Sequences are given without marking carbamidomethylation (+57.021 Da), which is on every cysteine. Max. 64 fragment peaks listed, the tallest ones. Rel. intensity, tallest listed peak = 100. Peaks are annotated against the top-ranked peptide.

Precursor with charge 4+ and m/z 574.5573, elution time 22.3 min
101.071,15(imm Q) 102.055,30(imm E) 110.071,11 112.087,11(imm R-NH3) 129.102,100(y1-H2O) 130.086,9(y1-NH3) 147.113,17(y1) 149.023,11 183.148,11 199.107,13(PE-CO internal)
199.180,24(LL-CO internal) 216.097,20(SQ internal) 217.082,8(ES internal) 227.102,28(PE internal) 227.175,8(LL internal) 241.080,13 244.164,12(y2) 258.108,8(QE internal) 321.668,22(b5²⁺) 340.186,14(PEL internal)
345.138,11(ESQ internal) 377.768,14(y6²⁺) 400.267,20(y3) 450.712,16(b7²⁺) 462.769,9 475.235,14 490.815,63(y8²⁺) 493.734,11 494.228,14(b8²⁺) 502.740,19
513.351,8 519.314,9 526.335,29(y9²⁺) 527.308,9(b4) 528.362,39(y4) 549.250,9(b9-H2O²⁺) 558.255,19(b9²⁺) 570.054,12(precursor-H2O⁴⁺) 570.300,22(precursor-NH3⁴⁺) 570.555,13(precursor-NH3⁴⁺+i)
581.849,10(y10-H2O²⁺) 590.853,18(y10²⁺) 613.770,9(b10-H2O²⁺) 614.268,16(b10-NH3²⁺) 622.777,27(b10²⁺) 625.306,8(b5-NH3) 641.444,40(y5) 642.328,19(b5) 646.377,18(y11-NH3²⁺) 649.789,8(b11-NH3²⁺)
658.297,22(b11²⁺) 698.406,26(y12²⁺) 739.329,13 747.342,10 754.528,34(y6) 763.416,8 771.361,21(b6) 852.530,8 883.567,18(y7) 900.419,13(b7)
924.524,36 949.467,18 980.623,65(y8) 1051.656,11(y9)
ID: RKNQDEESQEAPELLKRPK, probability 99%
PTMs: none | Chemical formula: C96H163N31O34 | Monoisotopic mass: 2294.1979 Da | Precursor mass error: +1.0 ppm | Intensity explained: 83% | Protein match: ATP-binding cassette sub-family F member 1 (ABCF1, Q8NE71) | Species: Homo sapiens | Precursor neutral mass: 2294.200 Da

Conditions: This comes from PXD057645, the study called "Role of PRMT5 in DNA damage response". The biological source of the sample is Homo sapiens. Sample conditions: treatment: untreated. Digestion of the proteins employed trypsin. Run on Orbitrap Exploris 240, fragmented with HCD.